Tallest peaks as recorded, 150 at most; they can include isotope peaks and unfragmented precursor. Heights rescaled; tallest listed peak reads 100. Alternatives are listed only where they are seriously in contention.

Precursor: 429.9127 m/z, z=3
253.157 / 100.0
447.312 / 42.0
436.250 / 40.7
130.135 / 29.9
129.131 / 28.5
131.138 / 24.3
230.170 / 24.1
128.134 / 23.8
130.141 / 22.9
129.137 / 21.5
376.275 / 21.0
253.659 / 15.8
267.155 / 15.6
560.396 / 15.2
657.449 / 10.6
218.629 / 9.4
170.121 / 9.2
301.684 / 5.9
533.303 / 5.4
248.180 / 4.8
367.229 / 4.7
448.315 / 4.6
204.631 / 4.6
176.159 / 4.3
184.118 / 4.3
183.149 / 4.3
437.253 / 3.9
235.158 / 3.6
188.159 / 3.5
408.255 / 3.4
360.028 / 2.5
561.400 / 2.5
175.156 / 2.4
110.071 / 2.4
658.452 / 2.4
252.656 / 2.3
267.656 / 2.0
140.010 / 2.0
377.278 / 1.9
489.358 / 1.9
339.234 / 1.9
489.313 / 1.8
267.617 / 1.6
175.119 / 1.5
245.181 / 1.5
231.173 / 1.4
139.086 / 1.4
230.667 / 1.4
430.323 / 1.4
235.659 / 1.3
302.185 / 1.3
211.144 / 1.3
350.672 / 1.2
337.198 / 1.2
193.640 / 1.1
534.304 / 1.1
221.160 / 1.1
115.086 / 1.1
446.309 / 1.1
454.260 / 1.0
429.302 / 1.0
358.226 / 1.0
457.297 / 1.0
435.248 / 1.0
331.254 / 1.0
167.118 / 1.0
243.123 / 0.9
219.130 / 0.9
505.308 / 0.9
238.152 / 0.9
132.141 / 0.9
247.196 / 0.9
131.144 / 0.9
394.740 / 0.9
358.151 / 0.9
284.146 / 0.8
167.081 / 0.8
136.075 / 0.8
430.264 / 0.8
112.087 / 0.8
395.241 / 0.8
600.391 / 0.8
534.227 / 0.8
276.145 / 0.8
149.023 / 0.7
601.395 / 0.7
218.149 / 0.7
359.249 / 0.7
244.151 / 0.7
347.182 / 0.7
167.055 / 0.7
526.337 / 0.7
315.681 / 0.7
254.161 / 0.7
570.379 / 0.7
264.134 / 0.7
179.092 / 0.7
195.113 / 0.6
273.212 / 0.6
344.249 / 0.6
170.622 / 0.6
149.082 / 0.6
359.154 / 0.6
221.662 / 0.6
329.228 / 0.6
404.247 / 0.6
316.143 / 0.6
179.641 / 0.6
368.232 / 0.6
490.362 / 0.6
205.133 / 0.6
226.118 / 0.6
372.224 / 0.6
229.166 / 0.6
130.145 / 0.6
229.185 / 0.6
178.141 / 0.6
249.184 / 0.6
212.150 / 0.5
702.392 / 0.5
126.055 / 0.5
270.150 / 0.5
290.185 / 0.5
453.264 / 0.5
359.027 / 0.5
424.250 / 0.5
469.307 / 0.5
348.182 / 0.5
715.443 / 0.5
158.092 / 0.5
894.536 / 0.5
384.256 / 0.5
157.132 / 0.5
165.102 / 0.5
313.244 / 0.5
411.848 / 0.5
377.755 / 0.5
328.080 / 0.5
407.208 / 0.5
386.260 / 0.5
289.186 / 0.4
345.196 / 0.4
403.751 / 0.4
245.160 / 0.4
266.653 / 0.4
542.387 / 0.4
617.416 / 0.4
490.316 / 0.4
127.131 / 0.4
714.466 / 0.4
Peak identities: 376.28 y1, 447.31 y2, 560.40 y3, 657.45 y4, 329.23 y4^2, 377.76 y5^2, 367.23 b1, 184.12 b1^2, 534.23 b2, 267.62 b2^2, 316.14 b3^2, 359.25 y1-17, 429.30 y2-18, 542.39 y3-18, 436.25 b2-98, 218.63 b2-98^2, 533.30 b3-98, 267.16 b3-98^2, 315.68 b4-98^2, 372.22 b5-98^2, 339.23 a1, 167.12 int PP-28, 183.15 int PL-28, 195.11 int PP, 211.14 int PL, 110.07 Imm-H, 230.17 intact tag, 127.13 reporter, 128.13 reporter, 129.13 reporter, 129.14 reporter, 130.14 reporter, 130.14 reporter, 130.15 reporter, 131.14 reporter, 131.14 reporter, 132.14 reporter+i, 219.13 b2-98^2+i, 231.17 intact tag+i, 267.66 b3-98^2+i, 368.23 b1+i, 377.28 y1+i, 437.25 b2-98+i, 448.32 y2+i, 534.30 b3-98+i, 561.40 y3+i, 658.45 y4+i
Putative peptide: [+229.1629]-HS[+79.9663]PPLAK[+229.1629] [99%]
PTMs: a TMT 6/10/11-plex tag on the N-terminus, phosphorylation on S2 and a TMT 6/10/11-plex tag on K7
Formula: C50[13C]8H97N12[15N]2O16P
Calculated mass: 1286.7154 Da
Mass error: +0.7 ppm
Explained intensity: 63%
Cleavages seen: 6 of 6
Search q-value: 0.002
Protein match: Tensin-4 (TNS4, Q8IZW8)
Taxon: Homo sapiens

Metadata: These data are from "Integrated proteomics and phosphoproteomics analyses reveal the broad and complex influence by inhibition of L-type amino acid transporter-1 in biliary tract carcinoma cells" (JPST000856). Sample source (organism): Homo sapiens. The sample: strain: KKU-213; material: biliary tract cancer cells; extract: IMAC phosphopeptide enrichment. Proteins were proteolysed with trypsin. The instrument used was Q Exactive.